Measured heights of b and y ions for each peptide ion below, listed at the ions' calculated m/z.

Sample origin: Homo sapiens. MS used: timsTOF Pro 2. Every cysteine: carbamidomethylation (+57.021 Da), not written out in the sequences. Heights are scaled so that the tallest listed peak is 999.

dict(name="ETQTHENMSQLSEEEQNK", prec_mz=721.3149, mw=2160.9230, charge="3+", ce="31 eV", x=[261.156,359.156,389.214,420.678,432.191,486.198,488.733,518.257,529.714,552.762,593.743,596.278,647.299,650.285,693.801,726.305,758.323,776.342,822.844,840.348,863.374,951.395,971.389,976.458,1058.421,1104.517,1186.479,1191.549], y=[632,253,769,390,873,115,999,126,781,413,815,505,643,620,574,126,666,781,655,276,620,299,264,632,494,356,413,379], ion=["y_2","b_3","y_3","b_7^2+","y_7^2+","b_8^2+","y_8^2+","y_4","b_9^2+","y_9^2+","b_10^2+","y_10^2+","y_5","b_11^2+","b_12^2+","b_6","b_13^2+","y_6","b_14^2+","b_7","y_7","b_16^2+","b_8","y_8","b_9","y_9","b_10","y_10"])

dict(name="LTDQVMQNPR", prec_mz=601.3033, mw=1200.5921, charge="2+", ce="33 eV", x=[272.172,330.166,386.215,458.225,514.273,557.293,645.314,688.333,744.382,816.392,872.441,987.468,1088.515], y=[450,251,417,212,536,73,999,139,708,165,212,562,430], ion=["y_2","b_3","y_3","b_4","y_4","b_5","y_5","b_6","y_6","b_7","y_7","y_8","y_9"])

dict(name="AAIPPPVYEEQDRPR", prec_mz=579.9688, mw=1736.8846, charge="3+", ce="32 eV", x=[256.166,272.172,353.218,428.273,465.225,543.300,546.757,596.291,644.818,693.344,733.867,741.870,798.412,800.401,929.444,1092.507,1191.575], y=[383,350,225,225,441,225,433,524,500,949,225,999,200,325,225,100,291], ion=["b_3","y_2","b_4","y_3","y_7^2+","y_4","y_8^2+","y_9^2+","y_10^2+","y_11^2+","b_13^2+","y_12^2+","y_13^2+","y_6","y_7","y_8","y_9"])

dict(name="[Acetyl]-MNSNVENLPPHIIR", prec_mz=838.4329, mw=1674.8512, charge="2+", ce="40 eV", x=[288.101,375.133,401.287,489.176,538.346,588.245,635.399,717.287,732.452,831.330,845.536,944.414,959.578,1088.621,1187.690], y=[409,98,190,209,139,288,335,228,999,46,139,260,237,125,98], ion=["b_2","b_3","y_3","b_4","y_4","b_5","y_5","b_6","y_6","b_7","y_7","b_8","y_8","y_9","y_10"])

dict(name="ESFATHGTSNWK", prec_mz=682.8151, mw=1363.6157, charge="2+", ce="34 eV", x=[364.150,536.235,673.294,829.395,930.443], y=[615,403,211,999,884], ion=["b_3","b_5","b_6","y_7","y_8"])

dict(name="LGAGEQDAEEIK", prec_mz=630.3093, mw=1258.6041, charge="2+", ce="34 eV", x=[389.239,428.214,704.346,832.405,1018.469,1089.506,1146.527], y=[500,238,714,999,523,523,285], ion=["y_3","b_5","y_6","y_7","y_9","y_10","y_11"])

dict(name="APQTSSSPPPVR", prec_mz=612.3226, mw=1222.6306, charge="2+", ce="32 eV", x=[297.156,398.203,468.293,485.235,565.346,652.378,659.299,739.410,826.442,927.489,1055.548], y=[225,443,188,571,999,90,308,376,293,158,300], ion=["b_3","b_4","y_4","b_5","y_5","y_6","b_7","y_7","y_8","y_9","y_10"])

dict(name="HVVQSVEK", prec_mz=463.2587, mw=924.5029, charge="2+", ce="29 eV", x=[237.135,276.155,375.224,462.256,464.262,551.294,689.383,779.405,788.451], y=[999,420,284,352,340,340,397,250,352], ion=["b_2","y_2","y_3","y_4","b_4","b_5","y_6","b_7","y_7"])

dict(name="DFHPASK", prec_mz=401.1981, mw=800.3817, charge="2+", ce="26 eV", x=[234.145,305.182,400.162,402.235,497.214,539.294,568.251,686.362], y=[243,898,999,655,285,218,227,84], ion=["y_2","y_3","b_3","y_4","b_4","y_5","b_5","y_6"])

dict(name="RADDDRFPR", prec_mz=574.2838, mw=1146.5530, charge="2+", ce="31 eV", x=[343.172,419.240,458.199,573.226,575.341,690.368,805.395], y=[519,999,519,830,597,169,130], ion=["b_3","y_3","b_4","b_5","y_4","y_5","y_6"])

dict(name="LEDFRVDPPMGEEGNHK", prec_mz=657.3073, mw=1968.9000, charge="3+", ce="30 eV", x=[243.134,284.172,357.164,385.675,438.217,455.236,486.743,499.722,535.269,548.248,584.279,600.790,605.761,629.300,661.330,713.321,760.399,770.343,806.880,864.394,875.426,901.383,928.915,972.479,998.436,1095.489,1200.572], y=[146,286,174,466,488,320,629,427,741,999,163,157,376,247,180,129,208,281,264,432,573,168,264,62,152,123,67], ion=["b_2","y_2","y_6^2+","y_7^2+","b_7^2+","y_4","b_8^2+","y_9^2+","b_9^2+","y_10^2+","y_5","b_10^2+","y_11^2+","b_11^2+","b_5","y_6","b_6","y_7","y_14^2+","y_15^2+","b_7","y_8","y_16^2+","b_8","y_9","y_10","b_10"])

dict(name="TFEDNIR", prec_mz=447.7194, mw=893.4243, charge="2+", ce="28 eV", x=[249.123,288.203,402.246,517.273,646.315,793.384], y=[156,128,240,373,999,352], ion=["b_2","y_2","y_3","y_4","y_5","y_6"])

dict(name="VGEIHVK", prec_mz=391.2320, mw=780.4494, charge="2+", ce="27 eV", x=[246.181,286.140,383.240,496.324,536.283,625.367,635.351,682.388], y=[209,169,999,862,678,116,88,967], ion=["y_2","b_3","y_3","y_4","b_5","y_5","b_6","y_6"])